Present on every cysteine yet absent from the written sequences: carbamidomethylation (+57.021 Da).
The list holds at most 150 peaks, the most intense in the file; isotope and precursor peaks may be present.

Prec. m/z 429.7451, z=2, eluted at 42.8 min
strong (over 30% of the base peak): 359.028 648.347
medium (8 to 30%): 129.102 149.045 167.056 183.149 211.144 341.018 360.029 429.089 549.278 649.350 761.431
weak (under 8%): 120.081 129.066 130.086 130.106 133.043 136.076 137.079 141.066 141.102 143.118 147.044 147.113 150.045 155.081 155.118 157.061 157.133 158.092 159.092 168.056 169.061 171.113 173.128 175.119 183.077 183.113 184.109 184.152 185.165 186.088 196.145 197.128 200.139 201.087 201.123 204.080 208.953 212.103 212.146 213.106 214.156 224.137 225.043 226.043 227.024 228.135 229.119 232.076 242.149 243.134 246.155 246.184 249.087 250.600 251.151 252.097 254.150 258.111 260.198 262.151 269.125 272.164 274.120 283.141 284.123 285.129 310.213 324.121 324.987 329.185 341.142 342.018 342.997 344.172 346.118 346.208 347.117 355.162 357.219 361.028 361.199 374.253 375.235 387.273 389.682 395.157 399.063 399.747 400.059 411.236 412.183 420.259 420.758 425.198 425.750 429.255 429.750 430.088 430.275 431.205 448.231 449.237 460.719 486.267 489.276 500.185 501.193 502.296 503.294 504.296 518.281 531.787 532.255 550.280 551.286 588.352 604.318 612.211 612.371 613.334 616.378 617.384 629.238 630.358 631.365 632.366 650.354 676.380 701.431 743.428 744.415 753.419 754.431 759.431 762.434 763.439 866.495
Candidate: PLVTSWR, very high
Chemical formula: C40H63N11O10
Matched intensity: 29%
Bonds covered: 6 of 6
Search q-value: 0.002
Neutral mass: 857.476 Da
Order not fixed by the main ion series: none
Matched peaks: 158.09 y1-NH3; 159.09 immonium W; 175.12 y1; 183.15 a2; 184.15 a2 isotope; 211.14 b2; 212.15 b2 isotope; 310.21 b3; 344.17 y2-NH3; 361.20 y2; 448.23 y3; 449.24 y3 isotope; 532.26 y4-NH3; 549.28 y4; 550.28 y4 isotope; 551.29 y4 2nd isotope; 648.35 y5; 649.35 y5 isotope; 650.35 y5 2nd isotope; 761.43 y6; 762.43 y6 isotope; 763.44 y6 2nd isotope

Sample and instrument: The biological source of the sample is Dicentrarchus labrax. The proteins had been digested by trypsin. Note that the instrument was Orbitrap Exploris 480.